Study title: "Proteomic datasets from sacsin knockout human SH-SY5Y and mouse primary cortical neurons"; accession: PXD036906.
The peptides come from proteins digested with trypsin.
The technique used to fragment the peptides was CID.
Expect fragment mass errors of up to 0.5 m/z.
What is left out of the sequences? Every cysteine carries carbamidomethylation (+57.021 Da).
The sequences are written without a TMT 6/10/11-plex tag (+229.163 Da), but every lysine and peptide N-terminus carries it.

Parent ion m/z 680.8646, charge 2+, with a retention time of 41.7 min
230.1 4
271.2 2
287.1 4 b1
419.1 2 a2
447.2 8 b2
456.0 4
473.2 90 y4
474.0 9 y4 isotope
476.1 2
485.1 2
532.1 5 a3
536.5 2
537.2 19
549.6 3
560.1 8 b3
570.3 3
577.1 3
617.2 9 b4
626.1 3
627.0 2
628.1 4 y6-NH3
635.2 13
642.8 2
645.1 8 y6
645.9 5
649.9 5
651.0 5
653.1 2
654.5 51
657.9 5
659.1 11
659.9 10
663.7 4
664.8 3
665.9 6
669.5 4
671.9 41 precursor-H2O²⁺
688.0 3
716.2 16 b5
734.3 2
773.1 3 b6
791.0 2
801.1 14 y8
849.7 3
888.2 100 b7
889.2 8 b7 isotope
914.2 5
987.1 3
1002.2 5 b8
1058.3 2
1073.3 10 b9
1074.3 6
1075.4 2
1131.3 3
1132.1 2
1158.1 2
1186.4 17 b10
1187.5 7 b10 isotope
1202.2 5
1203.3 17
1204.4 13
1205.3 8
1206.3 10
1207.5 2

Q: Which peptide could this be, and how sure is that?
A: GCLGVGDNALR (secure)